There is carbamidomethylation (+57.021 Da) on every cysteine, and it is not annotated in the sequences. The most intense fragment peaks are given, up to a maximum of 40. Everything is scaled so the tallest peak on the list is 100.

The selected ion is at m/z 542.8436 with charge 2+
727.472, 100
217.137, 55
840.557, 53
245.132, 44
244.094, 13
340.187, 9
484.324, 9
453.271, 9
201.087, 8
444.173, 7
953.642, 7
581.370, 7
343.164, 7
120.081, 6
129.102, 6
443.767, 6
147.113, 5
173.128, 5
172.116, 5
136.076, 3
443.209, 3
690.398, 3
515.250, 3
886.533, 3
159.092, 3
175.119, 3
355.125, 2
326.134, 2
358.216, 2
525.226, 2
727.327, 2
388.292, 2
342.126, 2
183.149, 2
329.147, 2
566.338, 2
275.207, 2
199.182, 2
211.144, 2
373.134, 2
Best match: MLLPLELKK, 0.99
Elemental formula: C51H93N11O12S
Calculated monoisotopic mass: 1083.6726 Da
Mass error: +0.1 ppm
Share of listed intensity explained: 75%
Bonds covered: 6 of 8
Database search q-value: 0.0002
Order taken from the database: P4-E6
Peak identities: 147.113 = y1, 275.207 = y2, 388.292 = y3, 727.472 = y6, 840.557 = y7, 953.642 = y8, 245.132 = b2, 358.216 = b3, 129.102 = y1-H2O, 217.137 = a2, 183.149 = internal LP-CO, 211.144 = internal LP, 340.187 = internal PLE, 453.271 = internal LPLE, 581.370 = internal PLELK

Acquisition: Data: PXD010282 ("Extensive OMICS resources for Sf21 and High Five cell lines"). Species in the dataset: Spodoptera frugiperda and Trichoplusia ni. Digest: trypsin. Note that fragments of known charge are reported as if singly charged.